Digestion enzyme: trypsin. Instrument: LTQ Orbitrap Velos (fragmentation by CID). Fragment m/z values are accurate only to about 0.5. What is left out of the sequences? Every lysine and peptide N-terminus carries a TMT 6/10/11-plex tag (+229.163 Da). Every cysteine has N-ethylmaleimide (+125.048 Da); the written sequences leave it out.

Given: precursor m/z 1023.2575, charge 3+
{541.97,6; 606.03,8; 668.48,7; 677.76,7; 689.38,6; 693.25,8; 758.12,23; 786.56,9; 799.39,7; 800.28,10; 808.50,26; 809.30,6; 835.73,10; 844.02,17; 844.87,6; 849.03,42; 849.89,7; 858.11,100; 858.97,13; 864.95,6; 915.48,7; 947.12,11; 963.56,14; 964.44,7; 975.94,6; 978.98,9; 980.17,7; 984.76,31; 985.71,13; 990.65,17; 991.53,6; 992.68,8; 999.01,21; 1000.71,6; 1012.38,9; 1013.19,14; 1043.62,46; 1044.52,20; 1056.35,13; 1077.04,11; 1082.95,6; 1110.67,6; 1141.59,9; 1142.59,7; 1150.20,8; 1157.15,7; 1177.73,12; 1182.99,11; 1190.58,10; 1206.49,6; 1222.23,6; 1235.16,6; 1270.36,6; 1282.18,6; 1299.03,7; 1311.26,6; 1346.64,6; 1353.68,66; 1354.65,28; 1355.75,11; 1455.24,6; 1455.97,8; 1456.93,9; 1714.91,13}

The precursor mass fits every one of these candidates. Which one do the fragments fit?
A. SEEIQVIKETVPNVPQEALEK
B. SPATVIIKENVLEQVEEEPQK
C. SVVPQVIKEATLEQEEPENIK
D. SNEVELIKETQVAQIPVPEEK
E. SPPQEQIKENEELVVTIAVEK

The peptide is SEEIQVIKETVPNVPQEALEK (A). Matching b and y ions: 18 for A, 3 for B, 2 for C, 4 for D and 5 for E.

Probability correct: 0.99
Explained peaks: {"y10-H2O²⁺": 668.48, "y4": 689.38, "b8²⁺": 693.25, "b9²⁺": 758.12, "y5-H2O or b10-NH3²⁺": 800.28, "b10²⁺": 808.50, "b11-H2O²⁺": 849.03, "b11²⁺": 858.11, "b6": 915.48, "b13²⁺": 963.56, "b14²⁺": 1013.19, "y7": 1043.62, "y7 isotope": 1044.52, "y15²⁺": 1077.04, "y17²⁺ or b17²⁺": 1190.58, "b19²⁺": 1282.18, "b20²⁺": 1346.64, "y10": 1353.68, "y10 isotope": 1354.65, "b11": 1714.91}